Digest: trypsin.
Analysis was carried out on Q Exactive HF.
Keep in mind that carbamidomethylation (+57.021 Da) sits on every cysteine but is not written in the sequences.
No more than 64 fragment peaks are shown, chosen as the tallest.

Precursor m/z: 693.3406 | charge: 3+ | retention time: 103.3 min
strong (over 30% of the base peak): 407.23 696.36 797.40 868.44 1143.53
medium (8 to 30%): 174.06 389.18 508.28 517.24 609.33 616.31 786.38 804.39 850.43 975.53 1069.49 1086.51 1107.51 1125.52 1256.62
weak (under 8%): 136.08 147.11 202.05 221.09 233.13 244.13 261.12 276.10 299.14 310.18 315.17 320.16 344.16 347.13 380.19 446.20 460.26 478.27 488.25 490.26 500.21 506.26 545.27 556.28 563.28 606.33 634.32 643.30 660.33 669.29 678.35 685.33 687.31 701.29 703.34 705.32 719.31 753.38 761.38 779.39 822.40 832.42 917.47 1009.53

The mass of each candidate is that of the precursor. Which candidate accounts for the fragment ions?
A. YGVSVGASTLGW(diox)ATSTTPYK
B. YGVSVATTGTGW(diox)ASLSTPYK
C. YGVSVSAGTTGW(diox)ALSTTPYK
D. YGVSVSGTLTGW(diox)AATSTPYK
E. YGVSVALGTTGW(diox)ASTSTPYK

Pick A, YGVSVGASTLGW(diox)ATSTTPYK. Matched b and y ions by option: 17 for A, 9 for B, 11 for C, 8 for D and 8 for E.

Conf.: good
Labelled peaks: 136.08 Y immonium, 147.11 y1, 221.09 b2, 233.13 internal PY-CO, 244.13 internal GVS, 261.12 internal PY, 276.10 internal GW(diox), 310.18 y2, 315.17 internal SVGA, 320.16 b3, 347.13 internal GW(diox)A, 389.18 b4-H2O, 407.23 y3, 478.27 a5, 488.25 b5-H2O, 506.26 b5, 508.28 y4, 545.27 b6-H2O, 563.28 b6, 606.33 a7, 609.33 y5, 616.31 b7-H2O, 634.32 b7, 678.35 y6-H2O, 696.36 y6, 703.34 b8-H2O, 779.39 y7-H2O, 797.40 y7, 804.39 b9-H2O, 822.40 b9, 850.43 y8-H2O, 868.44 y8, 917.47 b10-H2O, 1069.49 y9-NH3, 1086.51 y9, 1125.52 y10-H2O, 1143.53 y10, 1256.62 y11